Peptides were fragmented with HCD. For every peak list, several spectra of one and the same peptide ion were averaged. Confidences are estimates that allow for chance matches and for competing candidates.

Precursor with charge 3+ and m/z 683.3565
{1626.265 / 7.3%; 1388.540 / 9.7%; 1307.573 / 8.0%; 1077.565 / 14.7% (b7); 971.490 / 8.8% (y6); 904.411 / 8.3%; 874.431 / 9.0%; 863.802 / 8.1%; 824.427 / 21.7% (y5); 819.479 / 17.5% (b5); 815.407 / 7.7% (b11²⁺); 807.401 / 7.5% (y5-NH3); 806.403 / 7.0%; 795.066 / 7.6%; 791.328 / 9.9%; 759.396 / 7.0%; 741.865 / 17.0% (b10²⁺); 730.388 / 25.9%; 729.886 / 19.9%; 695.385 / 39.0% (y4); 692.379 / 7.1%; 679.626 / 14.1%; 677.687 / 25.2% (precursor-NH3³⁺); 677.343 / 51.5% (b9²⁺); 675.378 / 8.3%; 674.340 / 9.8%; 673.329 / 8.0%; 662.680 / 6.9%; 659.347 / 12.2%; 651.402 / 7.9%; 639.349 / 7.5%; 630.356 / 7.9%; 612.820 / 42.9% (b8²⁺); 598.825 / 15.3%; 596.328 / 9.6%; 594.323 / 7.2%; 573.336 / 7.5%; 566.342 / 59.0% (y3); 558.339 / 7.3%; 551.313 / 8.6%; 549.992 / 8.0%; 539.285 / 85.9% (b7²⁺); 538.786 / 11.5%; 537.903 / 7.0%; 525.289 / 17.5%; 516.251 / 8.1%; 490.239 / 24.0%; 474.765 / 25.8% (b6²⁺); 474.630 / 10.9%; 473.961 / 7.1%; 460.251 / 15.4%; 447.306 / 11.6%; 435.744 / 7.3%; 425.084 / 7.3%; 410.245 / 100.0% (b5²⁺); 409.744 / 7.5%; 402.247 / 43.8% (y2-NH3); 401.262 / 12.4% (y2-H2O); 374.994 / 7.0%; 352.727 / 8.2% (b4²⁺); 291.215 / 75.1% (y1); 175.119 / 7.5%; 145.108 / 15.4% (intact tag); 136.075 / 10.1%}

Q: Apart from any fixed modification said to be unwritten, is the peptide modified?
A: The answer is yes: an iTRAQ 4-plex tag on the N-terminus, an iTRAQ 4-plex tag on K2 and an iTRAQ 4-plex tag on K13.

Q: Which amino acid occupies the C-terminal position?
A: Lysine [K].

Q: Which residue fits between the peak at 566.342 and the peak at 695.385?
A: The interval measures 129.043 and matches glutamate (E), residue mass 129.043.

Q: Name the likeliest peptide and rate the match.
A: [iTRAQ4plex]-SK[iTRAQ4plex]LSDEEFEEFQK[iTRAQ4plex] - 99%